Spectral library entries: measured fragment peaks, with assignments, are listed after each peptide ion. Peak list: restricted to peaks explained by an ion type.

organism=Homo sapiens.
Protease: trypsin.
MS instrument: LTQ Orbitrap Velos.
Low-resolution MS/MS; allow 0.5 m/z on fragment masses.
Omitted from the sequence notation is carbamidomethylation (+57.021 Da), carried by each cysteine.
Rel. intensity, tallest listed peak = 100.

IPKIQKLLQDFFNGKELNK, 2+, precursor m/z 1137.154
486.23 11 y4-NH3
580.55 12 b5
708.49 16 b6
821.61 55 b7
934.59 14 b8
1064.00 100 b18++
1078.57 9 y9-H2O
1080.92 38 y18++
1472.00 61 b12
1694.06 33 y14
1753.97 10 b15-NH3
Reliability: 99%

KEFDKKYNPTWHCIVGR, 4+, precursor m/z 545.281
331.28 9 y3
444.35 14 y4
520.18 37 b4
521.08 9 b4 13C
525.85 11 b12+++
527.27 10 b8++
563.27 25 y9++
604.26 25 y5
605.32 7 y5 13C
641.24 60 y15+++
648.13 10 b5
684.37 100 y16+++
702.02 15 y11++
741.31 10 y6
766.01 12 y12++
788.05 12 b12++
927.47 5 y7
Reliability: 99%